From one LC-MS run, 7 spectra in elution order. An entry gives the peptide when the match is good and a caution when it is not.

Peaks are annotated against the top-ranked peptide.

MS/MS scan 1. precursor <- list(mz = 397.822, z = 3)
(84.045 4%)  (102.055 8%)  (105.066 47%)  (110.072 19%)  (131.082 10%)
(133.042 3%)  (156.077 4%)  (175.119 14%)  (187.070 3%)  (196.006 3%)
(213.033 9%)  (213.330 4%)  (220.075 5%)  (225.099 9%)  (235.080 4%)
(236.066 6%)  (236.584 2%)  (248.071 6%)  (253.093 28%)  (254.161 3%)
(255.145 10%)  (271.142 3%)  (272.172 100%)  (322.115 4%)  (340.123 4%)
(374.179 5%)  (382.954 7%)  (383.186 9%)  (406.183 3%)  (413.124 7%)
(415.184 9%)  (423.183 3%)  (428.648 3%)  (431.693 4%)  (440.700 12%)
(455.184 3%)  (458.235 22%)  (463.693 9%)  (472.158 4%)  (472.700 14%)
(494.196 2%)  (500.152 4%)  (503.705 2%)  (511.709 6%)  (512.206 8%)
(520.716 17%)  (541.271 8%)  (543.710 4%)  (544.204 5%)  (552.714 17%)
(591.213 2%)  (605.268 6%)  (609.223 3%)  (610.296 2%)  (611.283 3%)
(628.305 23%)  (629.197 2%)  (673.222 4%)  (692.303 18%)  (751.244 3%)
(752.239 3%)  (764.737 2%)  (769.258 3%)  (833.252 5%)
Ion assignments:
175.12 → y1+ +R
272.17 → y2+ +P
458.24 → y4+ +GE
605.27 → y5+ +M[+15.9949]
692.30 → y6+ +S
415.18 → y7++ +H
552.71 → y9++ +C[+58.0055]N
500.15 → b4+
254.16 → y2-H2O+
255.15 → y2-NH3+
541.27 → y5-CH4SO+
628.31 → y6-CH4SO+
383.19 → y7-CH4SO++
406.18 → y7-H2O++
463.69 → y8-NH3++
520.72 → y9-CH4SO++
543.71 → y9-H2O++
544.20 → y9-NH3++
472.16 → a4+
187.07 → int. GE
225.10 → int. HS
413.12 → int. C[+58.0055]NH
84.05 → imm(E-H2O)
102.06 → imm(E)
110.07 → imm(H)
Best match: SC[+58.0055]NHSM[+15.9949]GEPR (strong)

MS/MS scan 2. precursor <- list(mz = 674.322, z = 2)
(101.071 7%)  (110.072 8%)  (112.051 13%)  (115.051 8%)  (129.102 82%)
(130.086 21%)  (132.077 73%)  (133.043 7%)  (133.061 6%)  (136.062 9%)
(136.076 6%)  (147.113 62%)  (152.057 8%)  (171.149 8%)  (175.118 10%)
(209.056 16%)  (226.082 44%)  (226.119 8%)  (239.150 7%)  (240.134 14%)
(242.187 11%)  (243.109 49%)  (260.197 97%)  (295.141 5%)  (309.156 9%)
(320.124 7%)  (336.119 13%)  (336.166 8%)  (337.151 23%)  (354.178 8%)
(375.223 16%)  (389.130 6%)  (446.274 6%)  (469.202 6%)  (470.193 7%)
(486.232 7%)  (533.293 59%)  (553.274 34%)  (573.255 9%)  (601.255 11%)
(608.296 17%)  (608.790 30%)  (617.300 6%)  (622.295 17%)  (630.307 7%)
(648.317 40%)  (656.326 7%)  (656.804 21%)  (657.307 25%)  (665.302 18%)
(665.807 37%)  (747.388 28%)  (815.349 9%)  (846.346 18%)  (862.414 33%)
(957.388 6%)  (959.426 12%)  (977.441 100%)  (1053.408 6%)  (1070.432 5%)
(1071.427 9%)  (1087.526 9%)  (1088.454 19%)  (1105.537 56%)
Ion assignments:
147.11 → y1+ +K
260.20 → y2+ +L
375.22 → y3+ +D
533.29 → y5+ +GT
648.32 → y6+ +N(deam)
747.39 → y7+ +V
862.41 → y8+ +D
977.44 → y9+ +D
1105.54 → y10+ +K
553.27 → y10++
617.30 → y11++ +Q
243.11 → b2+ +NQ
486.23 → b4+ +KD
601.26 → b5+ +D
815.35 → b7+ +VN(deam)
1088.45 → b10+ +GTD
129.10 → y1-H2O+
130.09 → y1-NH3+
242.19 → y2-H2O+
630.31 → y6-H2O+
959.43 → y9-H2O+
1087.53 → y10-H2O+
608.30 → y11-H2O++
608.79 → y11-NH3++
226.08 → b2-NH3+
354.18 → b3-NH3+
469.20 → b4-NH3+
1070.43 → b10-H2O+
1071.43 → b10-NH3+
665.81 → precursor-NH3++
389.13 → int. N(deam)GTD
101.07 → imm(Q)
Best match: NQKDDVN(deam)GTDLK (very strong)

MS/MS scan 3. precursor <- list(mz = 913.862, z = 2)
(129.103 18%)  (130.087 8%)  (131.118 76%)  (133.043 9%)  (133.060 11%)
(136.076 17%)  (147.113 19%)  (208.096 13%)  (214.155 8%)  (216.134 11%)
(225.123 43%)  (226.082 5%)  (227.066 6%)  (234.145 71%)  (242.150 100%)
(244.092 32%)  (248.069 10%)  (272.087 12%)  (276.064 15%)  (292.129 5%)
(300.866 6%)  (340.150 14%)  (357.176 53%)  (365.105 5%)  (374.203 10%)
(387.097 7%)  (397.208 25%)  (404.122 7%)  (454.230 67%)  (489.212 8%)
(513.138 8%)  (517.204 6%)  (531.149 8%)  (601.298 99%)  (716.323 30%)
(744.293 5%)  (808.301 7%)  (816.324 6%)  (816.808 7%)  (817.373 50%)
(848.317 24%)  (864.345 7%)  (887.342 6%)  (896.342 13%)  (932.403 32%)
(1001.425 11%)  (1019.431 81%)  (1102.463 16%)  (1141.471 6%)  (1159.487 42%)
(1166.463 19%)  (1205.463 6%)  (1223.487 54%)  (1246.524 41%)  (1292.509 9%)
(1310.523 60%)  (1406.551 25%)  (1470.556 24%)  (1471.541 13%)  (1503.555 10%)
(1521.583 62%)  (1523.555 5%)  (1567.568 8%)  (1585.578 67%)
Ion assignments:
147.11 → y1+ +K
234.15 → y2+ +S
397.21 → y3+ +Y
454.23 → y4+ +G
601.30 → y5+ +F
716.32 → y6+ +D
817.37 → y7+ +T
932.40 → y8+ +D
1019.43 → y9+ +S
1166.46 → y10+ +M[+15.9949]
1223.49 → y11+ +G
1310.52 → y12+ +S
1471.54 → y13+ +C[+58.0055]
1585.58 → y14+ +N
242.15 → b2+ +LQ
517.20 → b4+ +NC[+58.0055]
808.30 → b7+ +SGM[+15.9949]
129.10 → y1-H2O+
130.09 → y1-NH3+
216.13 → y2-H2O+
1001.43 → y9-H2O+
1102.46 → y10-CH4SO+
1159.49 → y11-CH4SO+
1246.52 → y12-CH4SO+
1292.51 → y12-H2O+
1521.58 → y14-CH4SO+
1567.57 → y14-H2O+
848.32 → y15-H2O++
225.12 → b2-NH3+
744.29 → b7-CH4SO+
214.16 → a2+
489.21 → a4+
248.07 → int. NC[+58.0055]-CO
276.06 → int. NC[+58.0055]
404.12 → int. QNC[+58.0055]
136.08 → imm(Y)
Best match: LQNC[+58.0055]SGM[+15.9949]SDTDFGYSK (strong)

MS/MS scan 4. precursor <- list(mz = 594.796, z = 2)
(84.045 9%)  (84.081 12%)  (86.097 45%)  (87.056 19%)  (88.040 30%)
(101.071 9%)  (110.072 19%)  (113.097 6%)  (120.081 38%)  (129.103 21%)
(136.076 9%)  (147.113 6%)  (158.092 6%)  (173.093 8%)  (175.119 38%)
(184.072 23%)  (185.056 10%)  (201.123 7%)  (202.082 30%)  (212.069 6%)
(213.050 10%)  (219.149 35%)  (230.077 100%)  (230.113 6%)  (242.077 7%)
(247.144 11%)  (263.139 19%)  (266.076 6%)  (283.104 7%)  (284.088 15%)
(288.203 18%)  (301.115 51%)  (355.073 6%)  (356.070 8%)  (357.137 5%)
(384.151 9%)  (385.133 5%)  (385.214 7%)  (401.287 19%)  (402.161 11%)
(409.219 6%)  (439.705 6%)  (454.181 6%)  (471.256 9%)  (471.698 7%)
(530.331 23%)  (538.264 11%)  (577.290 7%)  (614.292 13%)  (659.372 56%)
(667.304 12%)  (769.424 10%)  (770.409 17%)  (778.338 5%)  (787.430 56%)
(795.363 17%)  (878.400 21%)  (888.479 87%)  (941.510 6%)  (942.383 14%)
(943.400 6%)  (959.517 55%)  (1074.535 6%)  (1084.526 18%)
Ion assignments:
175.12 → y1+ +R
288.20 → y2+ +L
401.29 → y3+ +I
530.33 → y4+ +E
659.37 → y5+ +E
787.43 → y6+ +Q
888.48 → y7+ +T
959.52 → y8+ +A
230.08 → b2+ +N(deam)N
301.12 → b3+ +A
402.16 → b4+ +T
158.09 → y1-NH3+
769.42 → y6-H2O+
770.41 → y6-NH3+
385.21 → y6-H2O++
941.51 → y8-H2O+
471.26 → y8-H2O++
212.07 → b2-H2O+
213.05 → b2-NH3+
283.10 → b3-H2O+
284.09 → b3-NH3+
384.15 → b4-H2O+
385.13 → b4-NH3+
88.04 → a1+
202.08 → a2+
173.09 → int. AT
230.11 → int. TQ
84.05 → imm(E-H2O)
86.10 → imm(L/I)
87.06 → imm(N)
101.07 → imm(Q)
Best match: N(deam)NATQEEILR (weak) or NN(deam)ATQEEILR (weak)
The site of the modification is ambiguous.

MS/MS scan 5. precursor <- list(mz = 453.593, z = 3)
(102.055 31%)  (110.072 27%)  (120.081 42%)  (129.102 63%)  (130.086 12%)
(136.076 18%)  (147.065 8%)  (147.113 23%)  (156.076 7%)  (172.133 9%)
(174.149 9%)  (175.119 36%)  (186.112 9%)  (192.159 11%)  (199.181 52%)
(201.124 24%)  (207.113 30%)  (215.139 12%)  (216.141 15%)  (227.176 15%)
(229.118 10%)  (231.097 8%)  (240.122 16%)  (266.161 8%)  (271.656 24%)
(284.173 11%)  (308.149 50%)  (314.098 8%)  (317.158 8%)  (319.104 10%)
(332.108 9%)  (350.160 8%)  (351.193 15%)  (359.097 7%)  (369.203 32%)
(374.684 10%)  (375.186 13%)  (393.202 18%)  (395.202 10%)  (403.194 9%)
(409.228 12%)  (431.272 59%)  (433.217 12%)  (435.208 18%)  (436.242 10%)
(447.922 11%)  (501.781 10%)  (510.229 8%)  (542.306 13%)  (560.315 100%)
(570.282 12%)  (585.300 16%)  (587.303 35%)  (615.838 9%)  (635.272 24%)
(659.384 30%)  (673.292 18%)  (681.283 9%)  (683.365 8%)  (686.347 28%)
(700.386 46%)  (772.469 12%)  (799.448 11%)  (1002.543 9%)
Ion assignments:
175.12 → y1+ +R
431.27 → y4+ +GAK
216.14 → y4++
560.32 → y5+ +E
659.38 → y6+ +V
772.47 → y7+ +L
501.78 → y9++ +TE
615.84 → y11++ +N(deam)I
587.30 → b5+
700.39 → b6+ +L
799.45 → b7+ +V
542.31 → y5-H2O+
271.66 → y5-H2O++
570.28 → b5-NH3+
683.37 → b6-NH3+
447.92 → precursor-NH3+++
102.06 → imm(E)
Best match: KN(deam)ITELVEGAKR (very strong)

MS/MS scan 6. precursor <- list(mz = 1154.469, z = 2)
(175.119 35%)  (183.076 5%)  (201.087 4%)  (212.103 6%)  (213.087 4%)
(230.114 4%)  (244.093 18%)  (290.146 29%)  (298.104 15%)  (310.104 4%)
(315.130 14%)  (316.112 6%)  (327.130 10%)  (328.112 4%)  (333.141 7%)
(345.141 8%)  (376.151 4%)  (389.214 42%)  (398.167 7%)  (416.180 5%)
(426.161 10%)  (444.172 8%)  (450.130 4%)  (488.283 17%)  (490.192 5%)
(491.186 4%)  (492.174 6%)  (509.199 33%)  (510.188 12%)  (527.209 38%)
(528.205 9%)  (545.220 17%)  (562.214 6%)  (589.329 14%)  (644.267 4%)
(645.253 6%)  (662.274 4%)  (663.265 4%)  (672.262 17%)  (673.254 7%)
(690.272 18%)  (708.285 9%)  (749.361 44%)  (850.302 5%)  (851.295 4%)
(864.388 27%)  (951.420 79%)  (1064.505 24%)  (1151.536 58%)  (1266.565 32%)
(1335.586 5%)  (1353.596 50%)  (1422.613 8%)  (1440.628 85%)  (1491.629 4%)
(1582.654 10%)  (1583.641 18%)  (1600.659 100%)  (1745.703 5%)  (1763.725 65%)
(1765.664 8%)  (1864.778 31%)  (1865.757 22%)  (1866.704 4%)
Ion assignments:
175.12 → y1+ +R
290.15 → y2+ +N[+0.9840]
389.21 → y3+ +V
488.28 → y4+ +V
589.33 → y5+ +T
864.39 → y7+ +NC[+58.0055]
951.42 → y8+ +S
1064.51 → y9+ +L
1151.54 → y10+ +S
1266.57 → y11+ +D
1353.60 → y12+ +S
1440.63 → y13+ +S
1865.76 → y16+ +TYC[+58.0055]
201.09 → b2+ +EA
315.13 → b3+ +N
1335.59 → y12-H2O+
1422.61 → y13-H2O+
1583.64 → y14-H2O+
183.08 → b2-H2O+
298.10 → b3-NH3+
426.16 → b4-NH3+
527.21 → b5-NH3+
690.27 → b6-NH3+
850.30 → b7-H2O+
851.30 → b7-NH3+
212.10 → int. QT-H2O
230.11 → int. QT
Best match: EANQTYC[+58.0055]SSDSLSNC[+58.0055]TVVN[+0.9840]R (strong)

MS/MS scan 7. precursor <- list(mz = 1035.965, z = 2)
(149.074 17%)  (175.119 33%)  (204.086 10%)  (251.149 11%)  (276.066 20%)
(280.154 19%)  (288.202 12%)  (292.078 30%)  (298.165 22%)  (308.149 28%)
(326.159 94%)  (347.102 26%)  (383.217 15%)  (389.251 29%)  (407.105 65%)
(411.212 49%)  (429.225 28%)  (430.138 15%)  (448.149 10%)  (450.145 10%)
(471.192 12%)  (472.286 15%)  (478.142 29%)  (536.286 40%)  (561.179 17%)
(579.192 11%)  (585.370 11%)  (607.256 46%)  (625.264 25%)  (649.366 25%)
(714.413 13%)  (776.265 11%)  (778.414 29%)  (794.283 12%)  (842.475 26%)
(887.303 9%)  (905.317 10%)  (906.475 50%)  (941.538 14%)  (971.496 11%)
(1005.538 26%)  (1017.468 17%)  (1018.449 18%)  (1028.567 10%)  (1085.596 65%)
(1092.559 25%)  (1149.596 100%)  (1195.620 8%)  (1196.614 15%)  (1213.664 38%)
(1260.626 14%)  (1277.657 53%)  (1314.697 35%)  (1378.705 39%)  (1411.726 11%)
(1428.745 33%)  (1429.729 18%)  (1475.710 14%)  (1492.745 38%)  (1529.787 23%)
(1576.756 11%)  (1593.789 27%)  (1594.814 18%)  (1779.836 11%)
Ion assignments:
175.12 → y1+ +R
288.20 → y2+ +L
389.25 → y3+ +T
536.29 → y4+ +M[+15.9949]
649.37 → y5+ +I
778.41 → y6+ +E
906.48 → y7+ +Q
1005.54 → y8+ +V
1149.60 → y10+ +GS
1277.66 → y11+ +Q
1378.71 → y12+ +T
1492.75 → y13+ +N
1593.79 → y14+ +T
407.11 → b3+ +MC[+58.0055]N
478.14 → b4+ +A
579.19 → b5+ +T
794.28 → b7+ +NT
472.29 → y4-CH4SO+
585.37 → y5-CH4SO+
714.41 → y6-CH4SO+
842.48 → y7-CH4SO+
941.54 → y8-CH4SO+
1085.60 → y10-CH4SO+
1260.63 → y11-NH3+
1314.70 → y12-CH4SO+
1428.75 → y13-CH4SO+
1475.71 → y13-NH3+
1529.79 → y14-CH4SO+
1576.76 → y14-NH3+
561.18 → b5-H2O+
776.27 → b7-H2O+
905.32 → b8-NH3+
450.15 → a4+
276.07 → int. C[+58.0055]N
347.10 → int. C[+58.0055]NA
448.15 → int. C[+58.0055]NAT
Best match: MC[+58.0055]NATNTQGSVQEIM[+15.9949]TLR (strong)

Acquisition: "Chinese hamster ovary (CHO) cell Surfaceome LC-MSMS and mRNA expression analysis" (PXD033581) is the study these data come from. The material is from Cricetulus griseus. The study characterises the cell surface proteome (surfaceome) of Chinese hamster ovary (CHO) production cells by cell surface capture of N-glycoproteins, combined with mRNA expression data, to find growth and survival signaling receptors and ligands. It is a descriptive inventory without experimental groups. Recorded for this sample: strain: CHO cells; material: cells; extract: cell surface capture N-glycopeptides (biotin hydrazide, streptavidin, PNGaseF release). The proteins were cleaved with trypsin. For these measurements the instrument was Q Exactive HF-X.